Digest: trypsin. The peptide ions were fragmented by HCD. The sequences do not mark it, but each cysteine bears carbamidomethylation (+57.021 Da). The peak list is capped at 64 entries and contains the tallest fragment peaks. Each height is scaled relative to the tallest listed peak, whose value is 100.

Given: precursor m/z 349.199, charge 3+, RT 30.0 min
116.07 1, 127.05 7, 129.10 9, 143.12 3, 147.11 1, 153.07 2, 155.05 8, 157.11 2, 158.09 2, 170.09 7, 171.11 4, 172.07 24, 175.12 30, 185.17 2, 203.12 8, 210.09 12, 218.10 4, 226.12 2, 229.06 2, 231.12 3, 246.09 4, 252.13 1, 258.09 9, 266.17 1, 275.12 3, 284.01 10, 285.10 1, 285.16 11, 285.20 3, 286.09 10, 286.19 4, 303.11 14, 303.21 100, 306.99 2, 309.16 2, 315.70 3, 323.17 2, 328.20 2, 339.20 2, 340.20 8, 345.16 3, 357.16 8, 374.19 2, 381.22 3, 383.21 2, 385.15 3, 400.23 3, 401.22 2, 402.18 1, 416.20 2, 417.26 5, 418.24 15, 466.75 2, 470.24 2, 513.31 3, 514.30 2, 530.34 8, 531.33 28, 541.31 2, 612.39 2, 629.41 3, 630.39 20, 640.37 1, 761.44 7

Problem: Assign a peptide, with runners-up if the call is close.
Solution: LGNMVLN(+0.98)KR
Assignment confidence: very strong, 99%
Lower-ranked matches: none found

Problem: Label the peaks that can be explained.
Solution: 175.12 = y1; 303.21 = y2; 418.24 = y3; 531.33 = y4; 266.17 = y4++; 630.39 = y5; 315.70 = y5++; 761.44 = y6; 381.22 = y6++; 466.75 = y8++; 171.11 = b2; 285.16 = b3; 416.20 = b4; 157.11 = y1-H2O; 158.09 = y1-NH3; 285.20 = y2-H2O; 286.19 = y2-NH3; 400.23 = y3-H2O; 401.22 = y3-NH3; 513.31 = y4-H2O; 514.30 = y4-NH3; 143.12 = a2; 172.07 = GN internal; 203.12 = MV-CO internal; 218.10 = NM-CO internal; 231.12 = MV internal; 246.09 = NM internal; 303.11 = GNM internal; 345.16 = NMV internal; 402.18 = GNMV internal

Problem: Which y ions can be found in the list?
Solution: y1, y2, y3, y4, y5, y6 and y8.

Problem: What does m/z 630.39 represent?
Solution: m/z 630.39 corresponds to y5, i.e. the last 5 residues (VLNKR), charge 1+.

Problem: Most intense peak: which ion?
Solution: Peak m/z 303.21 -> y2: the last 2 residues (KR), charge 1+.

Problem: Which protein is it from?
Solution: Serine/threonine-protein kinase 40 (STK40, Q8N2I9), residues 200 to 208.